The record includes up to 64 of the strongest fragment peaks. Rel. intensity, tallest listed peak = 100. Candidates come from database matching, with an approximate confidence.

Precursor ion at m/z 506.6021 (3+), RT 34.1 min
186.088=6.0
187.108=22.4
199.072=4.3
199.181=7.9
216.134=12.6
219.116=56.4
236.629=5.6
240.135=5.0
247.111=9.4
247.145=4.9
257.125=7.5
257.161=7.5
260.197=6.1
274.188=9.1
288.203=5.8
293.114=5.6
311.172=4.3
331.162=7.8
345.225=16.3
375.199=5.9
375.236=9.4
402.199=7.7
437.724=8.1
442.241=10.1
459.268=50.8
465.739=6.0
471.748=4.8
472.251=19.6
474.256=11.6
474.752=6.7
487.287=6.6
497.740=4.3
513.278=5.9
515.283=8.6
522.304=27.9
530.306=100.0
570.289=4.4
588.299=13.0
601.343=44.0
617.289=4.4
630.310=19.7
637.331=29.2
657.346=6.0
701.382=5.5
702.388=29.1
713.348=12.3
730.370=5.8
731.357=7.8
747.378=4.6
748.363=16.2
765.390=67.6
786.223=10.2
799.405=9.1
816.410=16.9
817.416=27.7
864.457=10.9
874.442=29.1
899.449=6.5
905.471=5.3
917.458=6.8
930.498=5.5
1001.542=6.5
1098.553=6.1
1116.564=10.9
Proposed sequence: SVSKDALDTAANAVR
Conf.: 99%
Mods: none
Chemical formula: C62H108N20O24
Calculated monoisotopic mass: 1516.7845 Da
Explained intensity: 50%
Protein: ABC-type export system, membrane fusion protein (CT0553, Q8KEX9)
Location: 135-149
Observed mass: 1516.784 Da
Order not fixed by the main ion series: S1-V2, S3-K4, V14-R15
Annotation: 274.188 = y2 | 345.225 = y3 | 459.268 = y4 | 530.306 = y5 | 601.343 = y6 | 702.388 = y7 | 817.416 = y8 | 930.498 = y9 | 1001.542 = y10 | 1116.564 = y11 | 187.108 = b2 | 588.299 = b6 | 701.382 = b7 | 816.410 = b8 | 917.458 = b9 | 257.161 = y2-17 | 442.241 = y4-17 | 513.278 = y5-17 | 799.405 = y8-18 | 1098.553 = y11-18 | 657.346 = y13-18^2 | 570.289 = b6-18 | 899.449 = b9-18 | 186.088 = int. AN | 216.134 = int. SK | 257.125 = int. AAN | 331.162 = int. SKD | 402.199 = int. SKDA
Probable second peptide in the scan: M(+15.99)VQDFSLR (2+), giving 247.111 = b2 | 288.203 = y2 | 375.236 = y3 | 522.304 = y4 | 637.331 = y5 | 765.390 = y6 | 864.457 = y7

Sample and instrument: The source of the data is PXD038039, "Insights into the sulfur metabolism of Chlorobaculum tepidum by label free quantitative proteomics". The material is from Chlorobaculum tepidum TLS. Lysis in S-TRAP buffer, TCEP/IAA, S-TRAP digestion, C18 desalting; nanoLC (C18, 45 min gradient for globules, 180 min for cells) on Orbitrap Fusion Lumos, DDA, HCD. Protease used: trypsin. Fragmentation by HCD.